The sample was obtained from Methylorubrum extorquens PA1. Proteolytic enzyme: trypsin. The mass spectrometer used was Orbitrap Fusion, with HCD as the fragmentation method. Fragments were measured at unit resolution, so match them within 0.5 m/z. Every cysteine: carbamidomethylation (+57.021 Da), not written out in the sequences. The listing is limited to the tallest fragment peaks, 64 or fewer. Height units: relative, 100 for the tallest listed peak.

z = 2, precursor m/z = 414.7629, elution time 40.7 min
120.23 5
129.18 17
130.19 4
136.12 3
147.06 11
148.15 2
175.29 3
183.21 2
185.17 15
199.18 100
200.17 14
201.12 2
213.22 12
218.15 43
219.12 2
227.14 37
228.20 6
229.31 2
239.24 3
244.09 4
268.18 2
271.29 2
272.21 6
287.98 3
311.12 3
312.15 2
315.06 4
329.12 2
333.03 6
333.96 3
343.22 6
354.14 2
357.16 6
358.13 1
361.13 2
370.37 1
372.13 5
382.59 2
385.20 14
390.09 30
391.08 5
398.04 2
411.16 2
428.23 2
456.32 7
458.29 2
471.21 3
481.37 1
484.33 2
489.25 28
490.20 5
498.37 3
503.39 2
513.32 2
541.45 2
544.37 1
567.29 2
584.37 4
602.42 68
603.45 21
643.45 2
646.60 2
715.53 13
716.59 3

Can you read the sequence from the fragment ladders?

The precursor appears at m/z 414.7629 with charge 2+; its neutral mass is 827.511 Da.

y series read C-terminus first; origin at water plus a proton (19.018):
y1 147.06: +128.04 = K/Q
y2 218.15: +71.09 = A
y3 333.03: +114.88 = D
y4 390.09: +57.06 = G
y5 489.25: +99.16 = V
y6 602.42: +113.17 = L/I
y7 715.53: +113.11 = L/I
Beyond the last y ion, up to the whole peptide (MH+): 112.99 = L/I

The matching sequence is IILVGDAK, which has a calculated mass of 827.512 Da. The mass differences alone cannot distinguish L from I or K from Q.

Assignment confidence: 0.99
Peak annotations: 129.18 is y1-18 | 147.06 is y1 | 199.18 is a2 | 218.15 is y2 | 227.14 is b2 | 315.06 is y3-18 | 333.03 is y3 | 372.13 is y4-18 | 390.09 is y4 | 391.08 is y4 isotope | 471.21 is y5-18 | 489.25 is y5 | 490.20 is y5 isotope | 584.37 is y6-18 | 602.42 is y6 | 603.45 is y6 isotope | 715.53 is y7 | 716.59 is y7 isotope